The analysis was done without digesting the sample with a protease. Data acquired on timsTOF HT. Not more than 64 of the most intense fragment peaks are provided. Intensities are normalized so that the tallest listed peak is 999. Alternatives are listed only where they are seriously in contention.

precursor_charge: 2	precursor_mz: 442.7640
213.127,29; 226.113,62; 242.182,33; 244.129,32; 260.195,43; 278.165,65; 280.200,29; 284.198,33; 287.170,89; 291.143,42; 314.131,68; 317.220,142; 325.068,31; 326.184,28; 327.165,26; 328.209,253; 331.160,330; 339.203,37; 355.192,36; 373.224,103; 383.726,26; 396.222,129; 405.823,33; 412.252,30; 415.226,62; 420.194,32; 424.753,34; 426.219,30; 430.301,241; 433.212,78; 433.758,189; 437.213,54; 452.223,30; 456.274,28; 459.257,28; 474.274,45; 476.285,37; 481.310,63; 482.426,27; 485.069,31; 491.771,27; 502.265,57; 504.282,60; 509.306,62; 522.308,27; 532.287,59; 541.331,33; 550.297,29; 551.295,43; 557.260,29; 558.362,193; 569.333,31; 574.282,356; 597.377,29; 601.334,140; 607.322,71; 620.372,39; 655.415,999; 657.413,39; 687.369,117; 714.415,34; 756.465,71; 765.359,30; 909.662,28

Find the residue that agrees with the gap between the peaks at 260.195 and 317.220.
Measured gap 57.025 versus residue mass 57.021: a match to glycine (G).

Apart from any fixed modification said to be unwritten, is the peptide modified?
No.

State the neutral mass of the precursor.
Mass (neutral) 883.513 Da, computed as (m/z − 1.00728) × 2.

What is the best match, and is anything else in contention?
QTPQLGLK, very strong

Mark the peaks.
| m/z | ion |
|---|---|
| 260.20 | y2 |
| 317.22 | y3 |
| 430.30 | y4 |
| 558.36 | y5 |
| 655.42 | y6 |
| 328.21 | y6++ |
| 756.47 | y7 |
| 327.17 | b3 |
| 541.33 | y5-NH3 |
| 437.21 | b4-H2O |
| 550.30 | b5-H2O |
| 607.32 | b6-H2O |
| 433.76 | precursor-H2O++ |
| 284.20 | int(LGL) |
| 339.20 | int(PQL) |
| 396.22 | int(PQLG) |
| 412.25 | int(QLGL) |
| 509.31 | int(PQLGL) |

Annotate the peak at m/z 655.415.
m/z 655.415 is assigned as y6, that is, the last 6 residues (PQLGLK), charge 1+.

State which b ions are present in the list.
b3.

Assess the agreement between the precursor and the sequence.
The deviation from the calculated m/z of 442.7636 is +0.8 ppm.

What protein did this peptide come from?
Eukaryotic translation initiation factor 4 gamma 2 (Eif4g2, Q62448), residues 512 to 519.